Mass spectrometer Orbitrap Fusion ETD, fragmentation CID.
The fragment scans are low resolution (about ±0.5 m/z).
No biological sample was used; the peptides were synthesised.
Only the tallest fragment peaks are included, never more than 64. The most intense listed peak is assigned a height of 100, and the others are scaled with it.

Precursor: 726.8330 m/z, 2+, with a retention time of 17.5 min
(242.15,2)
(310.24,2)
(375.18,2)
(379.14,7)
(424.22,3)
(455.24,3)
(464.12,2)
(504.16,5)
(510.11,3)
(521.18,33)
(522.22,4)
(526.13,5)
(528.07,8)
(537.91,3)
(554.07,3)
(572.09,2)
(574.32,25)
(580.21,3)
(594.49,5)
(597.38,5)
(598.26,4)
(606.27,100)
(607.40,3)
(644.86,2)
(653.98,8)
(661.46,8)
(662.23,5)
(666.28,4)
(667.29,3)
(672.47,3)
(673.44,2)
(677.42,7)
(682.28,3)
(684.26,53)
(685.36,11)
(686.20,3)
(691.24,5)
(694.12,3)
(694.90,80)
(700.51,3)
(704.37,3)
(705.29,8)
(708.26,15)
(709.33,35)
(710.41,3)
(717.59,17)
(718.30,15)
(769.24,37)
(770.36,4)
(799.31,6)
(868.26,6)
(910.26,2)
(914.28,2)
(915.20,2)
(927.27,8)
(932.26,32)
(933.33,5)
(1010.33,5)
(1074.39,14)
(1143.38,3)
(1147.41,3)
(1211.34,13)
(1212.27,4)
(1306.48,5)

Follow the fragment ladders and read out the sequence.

For the precursor at m/z 726.8330 in charge state 2+, the neutral mass is 1451.651 Da.

The y ions, taken from the C-terminus, build up from water plus a proton (19.018):
y2 310.24: +291.22 = possibly C(+57.02) + M, or K/Q + Y (order not shown)
y3 424.22: +113.98 = N
y4 521.18: +96.96 = P
y5 684.26: +163.08 = Y
y6 799.31: +115.05 = D
y7 927.27: +127.96 = K/Q
y8 1074.39: +147.12 = a gap consistent with F, or M(+15.99)
y9 1211.34: +136.95 = H
Gap between the last y ion and the whole peptide (MH+): 241.32 = possibly K/Q + L/I (order not shown)

For the b series, read from the N-terminus and start from a proton (1.007):
b2 242.15: +241.14 = possibly K/Q + L/I (order not shown)
b3 379.14: +136.99 = H
b4 526.13: +146.99 = a gap consistent with F, or M(+15.99)
b6 769.24: +243.11 = possibly D + K/Q, or E + N, or G + W, or R + S (order not shown)
b7 932.26: +163.02 = Y
b9 1143.38: +211.12 = possibly N + P (order not shown)
b10 1306.48: +163.10 = Y
From the final b ion to the full peptide (MH+, water subtracted): 128.17 = K/Q

These singly charged ions give only part of the sequence: <241.14>H<146.99>(K/Q)DYPNY(K/Q).

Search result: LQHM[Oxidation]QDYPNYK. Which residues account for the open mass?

Gap 241.14 -> LQ (241.143)
Gap 146.99 -> M[Oxidation] (147.035)
Whole peptide: calculated 1451.650 Da, measured 1451.651.

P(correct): 99%
Interpreted peaks:
310.24,y(2)+
424.22,y(3)+
521.18,y(4)+
684.26,y(5)+
799.31,y(6)+
927.27,y(7)+
464.12,y(7)++
1074.39,y(8)+
1211.34,y(9)+
606.27,y(9)++
242.15,b(2)+
379.14,b(3)+
526.13,b(4)+
769.24,b(6)+
932.26,b(7)+
1143.38,b(9)+
1306.48,b(10)+
504.16,y(4)-NH3+
666.28,y(5)-H2O+
910.26,y(7)-NH3+
914.28,b(7)-H2O+
915.20,b(7)-NH3+
717.59,prec-H2O++
522.22,y(4)+ isotope
685.36,y(5)+ isotope
770.36,b(6)+ isotope
933.33,b(7)+ isotope
1212.27,y(9)+ isotope